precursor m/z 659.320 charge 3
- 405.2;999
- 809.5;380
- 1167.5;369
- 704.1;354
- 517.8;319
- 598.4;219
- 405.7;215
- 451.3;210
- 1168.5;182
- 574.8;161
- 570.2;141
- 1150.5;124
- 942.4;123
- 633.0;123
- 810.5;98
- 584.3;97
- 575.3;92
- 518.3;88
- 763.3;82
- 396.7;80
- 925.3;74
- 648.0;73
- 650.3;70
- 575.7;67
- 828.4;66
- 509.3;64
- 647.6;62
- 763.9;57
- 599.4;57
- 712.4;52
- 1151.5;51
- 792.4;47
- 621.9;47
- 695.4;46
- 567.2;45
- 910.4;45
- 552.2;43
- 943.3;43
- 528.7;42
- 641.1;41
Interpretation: FSDGYSGNNPQPNFK[+304.2071]
Chance of being right: 99%
Could also be: none
PTMs: a TMTpro tag on K15; Formula: C82[13C]7H127N21[15N]2O28; Monoisotopic mass: 1974.9396 Da; Organism: Streptomyces formicae
Explained peaks: 405.2 (y4^2), 451.3 (y1), 517.8 (y6^2), 552.2 (b5-H2O), 570.2 (b5), 574.8 (y7^2), 584.3 (b11^2), 598.4 (y2), 599.4 (y2 iso1), 633.0 (b12^2), 704.1 (y10^2), 712.4 (y3), 763.3 (b14^2), 792.4 (y4-NH3), 809.5 (y4), 810.5 (y4 iso1), 828.4 (b8), 925.3 (b9-NH3), 942.4 (b9), 943.3 (b9 iso1), 1150.5 (b11-NH3), 1151.5 (b11-NH3 iso1), 1167.5 (b11), 1168.5 (b11 iso1)

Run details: The biological material was derived from Streptomyces formicae. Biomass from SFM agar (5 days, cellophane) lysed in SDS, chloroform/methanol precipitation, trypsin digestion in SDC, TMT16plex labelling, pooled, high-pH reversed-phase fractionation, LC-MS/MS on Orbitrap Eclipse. Experimental condition: material: whole-cell biomass; medium: SFM agar; time: 5 days growth. Proteins were proteolysed with trypsin. Instrument used: Orbitrap Eclipse. Fragmentation used: CID. Expect fragment mass errors of up to 0.5 m/z.